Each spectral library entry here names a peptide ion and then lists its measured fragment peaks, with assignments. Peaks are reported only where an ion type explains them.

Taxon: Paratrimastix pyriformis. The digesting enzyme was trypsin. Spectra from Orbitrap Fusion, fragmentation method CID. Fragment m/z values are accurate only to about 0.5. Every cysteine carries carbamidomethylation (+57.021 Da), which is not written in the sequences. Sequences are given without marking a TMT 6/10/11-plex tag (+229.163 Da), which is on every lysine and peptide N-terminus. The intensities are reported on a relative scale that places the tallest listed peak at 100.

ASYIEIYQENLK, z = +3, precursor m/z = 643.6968
376.3 ... 59 y1 | 377.3 ... 5 y1 iso1 | 453.8 ... 14 b6^2 | 489.4 ... 12 y2 | 512.2 ... 5 y6^2 | 535.4 ... 38 b7^2 |
586.4 ... 9 y3-NH3 | 603.4 ... 27 y3 | 664.0 ... 26 b9^2 | 720.8 ... 10 b10^2 | 732.4 ... 15 y4 | 733.6 ... 5 y4 iso1 |
777.4 ... 100 b11^2 | 793.4 ... 16 b5 | 843.4 ... 11 y5-NH3 | 860.6 ... 6 y5 | 906.6 ... 45 b6 | 1069.6 ... 12 b7 |
1070.4 ... 5 b7 iso1
Confidence: confident